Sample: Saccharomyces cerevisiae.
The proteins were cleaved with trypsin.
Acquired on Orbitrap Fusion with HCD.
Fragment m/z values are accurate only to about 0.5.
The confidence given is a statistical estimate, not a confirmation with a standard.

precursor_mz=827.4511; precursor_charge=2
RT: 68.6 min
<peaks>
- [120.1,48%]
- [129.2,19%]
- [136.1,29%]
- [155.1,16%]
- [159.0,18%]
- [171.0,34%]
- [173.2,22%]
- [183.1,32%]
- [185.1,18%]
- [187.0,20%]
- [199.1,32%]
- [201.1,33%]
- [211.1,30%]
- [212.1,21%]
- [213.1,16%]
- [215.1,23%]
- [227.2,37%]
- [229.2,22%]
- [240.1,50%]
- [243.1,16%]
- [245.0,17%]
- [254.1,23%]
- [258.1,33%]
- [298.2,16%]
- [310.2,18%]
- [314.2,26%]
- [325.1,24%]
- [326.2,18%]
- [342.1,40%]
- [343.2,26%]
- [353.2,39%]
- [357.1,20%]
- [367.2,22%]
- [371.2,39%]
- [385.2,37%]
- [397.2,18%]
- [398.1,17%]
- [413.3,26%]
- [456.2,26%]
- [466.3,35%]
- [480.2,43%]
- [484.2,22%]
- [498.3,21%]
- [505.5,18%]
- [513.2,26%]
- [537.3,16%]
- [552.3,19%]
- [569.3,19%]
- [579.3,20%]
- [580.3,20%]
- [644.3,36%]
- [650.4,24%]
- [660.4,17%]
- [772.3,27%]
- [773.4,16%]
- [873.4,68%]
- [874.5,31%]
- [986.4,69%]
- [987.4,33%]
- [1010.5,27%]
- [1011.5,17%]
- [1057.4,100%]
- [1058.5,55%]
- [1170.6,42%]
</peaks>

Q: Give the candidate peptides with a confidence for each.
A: VASILLALTQMDQDK[Label:13C(6)15N(2)]
Assignment confidence: 99%

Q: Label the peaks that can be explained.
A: {"y1": 155.1, "b2": 171.0, "b3-H2O": 240.1, "b3": 258.1, "b4-H2O": 353.2, "b4": 371.2, "a5": 456.2, "b5-H2O": 466.3, "b5": 484.2, "y4": 513.2, "a6": 569.3, "b6-H2O": 579.3, "y5": 644.3, "b7-H2O": 650.4, "y6": 772.3, "y6 13C": 773.4, "y7": 873.4, "y7 13C": 874.5, "y8": 986.4, "y8 13C": 987.4, "b10": 1010.5, "b10 13C": 1011.5, "y9": 1057.4, "y9 13C": 1058.5, "y10": 1170.6}